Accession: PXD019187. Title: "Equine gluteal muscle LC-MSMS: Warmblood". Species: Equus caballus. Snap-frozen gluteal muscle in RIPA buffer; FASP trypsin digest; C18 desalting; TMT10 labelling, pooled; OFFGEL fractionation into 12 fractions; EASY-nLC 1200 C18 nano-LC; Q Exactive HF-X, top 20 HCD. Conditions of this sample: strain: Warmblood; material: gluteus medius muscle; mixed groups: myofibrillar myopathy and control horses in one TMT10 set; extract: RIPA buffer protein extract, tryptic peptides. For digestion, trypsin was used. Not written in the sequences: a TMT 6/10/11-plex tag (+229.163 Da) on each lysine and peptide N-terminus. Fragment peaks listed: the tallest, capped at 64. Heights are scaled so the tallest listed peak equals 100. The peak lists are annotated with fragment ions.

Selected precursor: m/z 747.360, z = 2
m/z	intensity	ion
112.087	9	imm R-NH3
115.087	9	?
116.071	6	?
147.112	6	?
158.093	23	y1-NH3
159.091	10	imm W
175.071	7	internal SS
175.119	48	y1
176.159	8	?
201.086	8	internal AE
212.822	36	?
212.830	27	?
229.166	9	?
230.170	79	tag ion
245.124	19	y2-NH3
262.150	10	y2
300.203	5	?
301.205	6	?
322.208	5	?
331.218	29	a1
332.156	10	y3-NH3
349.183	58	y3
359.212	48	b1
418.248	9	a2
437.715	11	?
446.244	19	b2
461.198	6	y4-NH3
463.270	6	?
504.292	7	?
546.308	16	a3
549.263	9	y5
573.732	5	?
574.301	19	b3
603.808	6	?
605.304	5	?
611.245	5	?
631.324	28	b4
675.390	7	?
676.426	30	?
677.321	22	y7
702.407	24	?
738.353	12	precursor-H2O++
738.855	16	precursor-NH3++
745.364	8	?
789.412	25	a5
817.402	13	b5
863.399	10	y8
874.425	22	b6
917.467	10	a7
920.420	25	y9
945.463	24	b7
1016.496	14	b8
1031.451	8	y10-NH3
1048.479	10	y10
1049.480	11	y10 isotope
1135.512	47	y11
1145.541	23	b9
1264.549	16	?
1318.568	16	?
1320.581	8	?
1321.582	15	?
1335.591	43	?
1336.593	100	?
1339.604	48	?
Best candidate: ESQGWGAAESSR - 99%
Elemental formula: C59[13C]4H97N18[15N]O23
Share of listed intensity explained: 61%
Bonds covered: 11 of 11
Precursor neutral mass: 1492.705 Da